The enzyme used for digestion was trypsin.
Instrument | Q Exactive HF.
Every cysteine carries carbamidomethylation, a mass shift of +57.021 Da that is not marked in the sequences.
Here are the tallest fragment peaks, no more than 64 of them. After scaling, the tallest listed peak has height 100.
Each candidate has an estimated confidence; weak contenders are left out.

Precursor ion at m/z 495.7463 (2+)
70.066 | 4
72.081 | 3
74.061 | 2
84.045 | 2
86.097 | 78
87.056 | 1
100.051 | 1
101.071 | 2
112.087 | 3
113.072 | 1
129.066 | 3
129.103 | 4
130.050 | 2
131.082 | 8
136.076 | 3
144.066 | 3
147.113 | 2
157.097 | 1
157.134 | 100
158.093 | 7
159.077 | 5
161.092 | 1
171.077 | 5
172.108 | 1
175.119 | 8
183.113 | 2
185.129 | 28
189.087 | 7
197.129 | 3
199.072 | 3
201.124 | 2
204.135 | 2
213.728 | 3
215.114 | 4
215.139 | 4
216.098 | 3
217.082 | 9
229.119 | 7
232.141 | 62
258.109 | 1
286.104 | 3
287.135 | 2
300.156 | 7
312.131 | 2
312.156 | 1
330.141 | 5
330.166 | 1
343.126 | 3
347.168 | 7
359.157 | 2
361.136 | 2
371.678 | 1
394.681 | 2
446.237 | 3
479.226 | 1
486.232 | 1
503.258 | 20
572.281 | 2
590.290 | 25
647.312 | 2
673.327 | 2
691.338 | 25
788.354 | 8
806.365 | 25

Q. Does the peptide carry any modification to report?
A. No, there is none to report.

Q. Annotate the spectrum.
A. y1 175.119 | y2 232.141 | y3 347.168 | y4 446.237 | y5 503.258 | y6 590.290 | y7 691.338 | y8 806.365 | b2 185.129 | b3 300.156 | y1-NH3 158.093 | y2-NH3 215.114 | y3-NH3 330.141 | y5-NH3 486.232 | y6-H2O 572.281 | y6-NH3(2+) 287.135 | y7-H2O 673.327 | y8-H2O 788.354 | y8-H2O(2+) 394.681 | a2 157.134 | internal GV-CO 129.103 | internal GV 157.097 | internal TS-CO 161.092 | internal TS-H2O 171.077 | internal TS 189.087 | internal DT-H2O 199.072 | internal LD-CO 201.124 | internal DT 217.082 | internal LD 229.119 | internal LDT-H2O 312.156 | internal LDT 330.166 | internal SGVD 359.157 | internal DTSG 361.136 | V immonium 72.081 | T immonium 74.061 | L/I immonium 86.097 | R-NH3 immonium 112.087

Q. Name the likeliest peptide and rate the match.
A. ALDTSGVDGR
Probability correct: 0.99

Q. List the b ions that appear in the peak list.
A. b2 and b3.